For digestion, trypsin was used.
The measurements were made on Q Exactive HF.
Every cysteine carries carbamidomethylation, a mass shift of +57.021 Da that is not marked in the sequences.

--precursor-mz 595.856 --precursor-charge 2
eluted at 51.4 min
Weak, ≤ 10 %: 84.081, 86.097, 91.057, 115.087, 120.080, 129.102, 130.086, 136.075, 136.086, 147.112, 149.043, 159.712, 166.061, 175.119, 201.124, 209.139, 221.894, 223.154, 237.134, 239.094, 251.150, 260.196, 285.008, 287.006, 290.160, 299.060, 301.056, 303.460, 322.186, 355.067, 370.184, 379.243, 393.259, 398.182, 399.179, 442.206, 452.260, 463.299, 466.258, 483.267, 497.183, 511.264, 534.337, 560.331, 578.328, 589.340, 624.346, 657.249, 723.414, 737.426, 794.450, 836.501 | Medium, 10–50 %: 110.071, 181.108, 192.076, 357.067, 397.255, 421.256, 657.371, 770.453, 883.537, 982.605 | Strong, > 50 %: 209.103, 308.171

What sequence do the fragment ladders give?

With a charge of 2+, the precursor at m/z 595.856 amounts to 1189.697 Da as a neutral molecule.

The y-ion series, read from the C-terminus, with a start of 19.018 (water plus a proton):
y1 147.112: +128.094 = K
y2 260.196: +113.084 = L/I
y3 397.255: +137.059 = H
y5 657.371: +260.116 = a gap (could be L/I + M(+15.99), or P + Y, in either order)
y6 770.453: +113.082 = L/I
y7 883.537: +113.084 = L/I
y8 982.605: +99.068 = V
From the last y ion to the whole peptide (MH+): 208.10 = a gap (could be A + H, in either order)

b series | from N-terminus | start H+ (1.007):
b2 209.103: +208.096 = a gap (could be A + H, in either order)
b3 308.171: +99.068 = V
b4 421.256: +113.085 = L/I
b5 534.337: +113.081 = L/I
b7 794.450: +260.113 = a gap (could be L/I + M(+15.99), or P + Y, in either order)
Step from the final b ion to the whole peptide (MH+ - H2O): 378.24 = an unresolved gap

Reading, N- to C-terminus: (208.096 Da)VLL(260.113 Da)HLK (unresolved stretches are given as masses). Leu and Ile weigh the same, so both are written L.

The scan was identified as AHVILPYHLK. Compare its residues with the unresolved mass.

208.096: AH, 208.096 by calculation
260.113: PY, 260.116 by calculation
Total: 1189.697 Da calculated, 1189.697 Da from the precursor.

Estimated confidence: 0.99
Identified fragments: 84.08 = K-NH3 immonium, 86.10 = L/I immonium, 110.07 = H immonium, 129.10 = y1-H2O, 130.09 = y1-NH3, 136.08 = Y immonium, 147.11 = y1, 181.11 = a2, 209.10 = b2, 209.14 = int(HV-CO), 223.15 = int(HL-CO), 237.13 = int(HV), 251.15 = int(HL), 260.20 = y2, 290.16 = b3-H2O, 308.17 = b3, 379.24 = y3-H2O, 393.26 = a4, 397.26 = y3, 398.18 = int(PYH), 421.26 = b4, 463.30 = int(HVIL), 466.26 = b8++, 511.26 = int(LPYH), 534.34 = b5, 560.33 = y9++, 657.37 = y5, 770.45 = y6, 794.45 = b7, 883.54 = y7, 982.61 = y8